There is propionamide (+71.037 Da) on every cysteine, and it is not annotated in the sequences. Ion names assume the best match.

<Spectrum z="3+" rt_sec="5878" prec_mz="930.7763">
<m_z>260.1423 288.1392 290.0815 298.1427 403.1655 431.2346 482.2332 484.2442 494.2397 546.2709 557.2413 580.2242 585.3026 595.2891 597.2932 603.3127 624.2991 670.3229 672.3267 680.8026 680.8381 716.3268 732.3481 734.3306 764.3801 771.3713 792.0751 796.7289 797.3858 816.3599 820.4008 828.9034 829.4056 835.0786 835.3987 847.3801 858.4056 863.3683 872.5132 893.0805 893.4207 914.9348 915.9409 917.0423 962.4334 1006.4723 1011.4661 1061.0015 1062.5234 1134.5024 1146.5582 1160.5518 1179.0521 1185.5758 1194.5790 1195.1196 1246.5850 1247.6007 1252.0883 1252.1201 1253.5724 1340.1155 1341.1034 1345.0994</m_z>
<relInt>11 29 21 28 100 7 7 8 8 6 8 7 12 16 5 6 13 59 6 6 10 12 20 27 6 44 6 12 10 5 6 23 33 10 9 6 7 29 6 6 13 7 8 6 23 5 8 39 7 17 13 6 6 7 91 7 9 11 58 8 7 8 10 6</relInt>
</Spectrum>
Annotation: b3 (403.1655), y22(2+) (1194.5790), b6 (670.3229), y23(2+) (1252.0883), b7 (771.3713), y19(2+) (1061.0015), y15(2+) M+1 (829.4056), y7 (863.3683), b2 (288.1392), y6 (734.3306), y15(2+) (828.9034), y8 (962.4334), internal CD (290.0815), b10 (1134.5024), y10(2+) (595.2891), y16(2+) (893.4207), y6-H2O (716.3268), a2 (260.1423), y11 (1246.5850), b5 (557.2413), y22-H2O(2+) (1185.5758), b8 (858.4056), y3 (431.2346), y4 (546.2709), y24(3+) (893.0805), internal PGLTSF (603.3127), y15-NH3(2+) (820.4008)
Suggested sequence: ICDPGLTSFEPEALGNLVEGMDFHK, probability 99%
PTMs: only the fixed ones | Chemical formula: C123H188N30O40S2 | Precursor error: +1.1 ppm | Backbone bonds with an ion: 16 of 24 | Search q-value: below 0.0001 | From protein: Calcium/calmodulin-dependent protein kinase type II subunit gamma (CAMK2G, Q13555) | Position in protein: 452-476 | Measured neutral mass: 2789.307 Da | Residues the ladder does not order: P4-G5, P11-L14, N16-L17, G20-M21, F23-K25

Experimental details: The sample was sourced from Homo sapiens. Cortex homogenised, sarkosyl-insoluble fraction isolated by ultracentrifugation, FASP trypsin digestion with acrylamide alkylation, C18 desalting; nanoElute C18 90 min gradient on timsTOF Pro in DDA-PASEF mode. Experimental condition: material: cerebral cortex; clinical group: Alzheimer disease; extract: sarkosyl-insoluble fraction. Proteins were proteolysed with trypsin. The data come from timsTOF Pro.